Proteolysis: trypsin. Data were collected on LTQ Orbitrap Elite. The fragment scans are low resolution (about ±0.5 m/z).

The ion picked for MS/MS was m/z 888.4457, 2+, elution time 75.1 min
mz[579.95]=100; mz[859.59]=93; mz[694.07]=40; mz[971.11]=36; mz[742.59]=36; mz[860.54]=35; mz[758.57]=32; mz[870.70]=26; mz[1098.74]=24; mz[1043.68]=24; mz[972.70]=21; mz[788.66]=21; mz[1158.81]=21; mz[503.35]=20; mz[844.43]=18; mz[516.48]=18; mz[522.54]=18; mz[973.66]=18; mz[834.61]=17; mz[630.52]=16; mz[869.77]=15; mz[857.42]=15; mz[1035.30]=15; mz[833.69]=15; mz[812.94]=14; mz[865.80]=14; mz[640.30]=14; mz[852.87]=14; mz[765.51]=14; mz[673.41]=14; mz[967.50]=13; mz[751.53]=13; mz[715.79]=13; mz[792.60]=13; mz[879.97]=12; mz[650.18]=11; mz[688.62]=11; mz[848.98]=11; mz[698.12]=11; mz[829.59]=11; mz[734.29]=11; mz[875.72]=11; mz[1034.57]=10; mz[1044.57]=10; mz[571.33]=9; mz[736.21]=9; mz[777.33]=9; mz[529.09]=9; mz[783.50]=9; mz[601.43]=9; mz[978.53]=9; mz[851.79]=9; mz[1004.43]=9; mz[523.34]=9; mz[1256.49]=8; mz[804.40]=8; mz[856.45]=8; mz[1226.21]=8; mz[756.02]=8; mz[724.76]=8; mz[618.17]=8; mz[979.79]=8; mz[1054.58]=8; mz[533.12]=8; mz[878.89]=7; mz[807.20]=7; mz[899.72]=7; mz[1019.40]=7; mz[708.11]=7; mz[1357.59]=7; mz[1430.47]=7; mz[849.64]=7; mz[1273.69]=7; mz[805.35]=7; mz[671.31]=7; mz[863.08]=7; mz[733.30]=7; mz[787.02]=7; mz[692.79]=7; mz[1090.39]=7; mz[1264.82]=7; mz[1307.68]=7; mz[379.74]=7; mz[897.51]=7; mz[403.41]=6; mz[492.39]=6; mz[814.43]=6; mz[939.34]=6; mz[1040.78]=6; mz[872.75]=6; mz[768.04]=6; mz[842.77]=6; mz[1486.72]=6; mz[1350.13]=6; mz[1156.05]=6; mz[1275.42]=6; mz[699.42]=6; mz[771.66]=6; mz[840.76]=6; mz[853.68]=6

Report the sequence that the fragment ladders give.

A neutral mass of 1774.877 Da follows from the precursor at m/z 888.4457 with charge 2+.

Stepping through the y ions from the C-terminus, beginning from water plus a proton (19.018):
y ion 403.41: +384.39 = an unresolved gap
y ion 516.48: +113.07 = L/I
y ion 630.52: +114.04 = N
y ion 758.57: +128.05 = K/Q
y ion 859.59: +101.02 = T
y ion 972.70: +113.11 = L/I
y ion 1043.68: +70.98 = A
y ion 1158.81: +115.13 = D
Gap between the last y ion and the whole peptide (MH+): 617.07 = an unresolved gap

b ladder from the N-terminus, baseline proton = 1.007:
b ion 503.35: +502.34 = an unresolved gap
b ion 733.30: +229.95 = possibly D + D, or E + T, or M + V (order not shown)
b ion 804.40: +71.10 = A
b ion 1486.72: +682.32 = an unresolved gap
Final b -> MH+ less water: 271.15 = possibly D + R (order not shown)

Given the precursor mass, the b ion at 503.35 and the y ion at 1158.81 break bonds that are 114.73 apart: D
Given the precursor mass, the b ion at 1486.72 and the y ion at 403.41 break bonds that are 113.24 apart: L/I

What the steps support is (502.34 Da)DDALT(K/Q)NLL(271.15 Da); they leave the rest open. Mass does not tell L from I, so L stands for either.

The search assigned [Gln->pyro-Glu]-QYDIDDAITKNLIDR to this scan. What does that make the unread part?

- [Gln->pyro-Glu]-QYDI: calculated 502.206, observed 502.34
- DR: calculated 271.128, observed 271.15
Whole peptide: calculated 1774.874 Da, measured 1774.877.

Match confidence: 99%
Annotated peaks:
- 403.41: y3+
- 516.48: y4+
- 630.52: y5+
- 758.57: y6+
- 859.59: y7+
- 972.70: y8+
- 1043.68: y9+
- 522.54: y9++
- 1158.81: y10+
- 579.95: y10++
- 694.07: y12++
- 751.53: y13++
- 503.35: b4+
- 733.30: b6+
- 804.40: b7+
- 1486.72: b13+
- 742.59: y13-H2O++
- 601.43: b5-NH3+
- 860.54: y7+ isotope
- 1044.57: y9+ isotope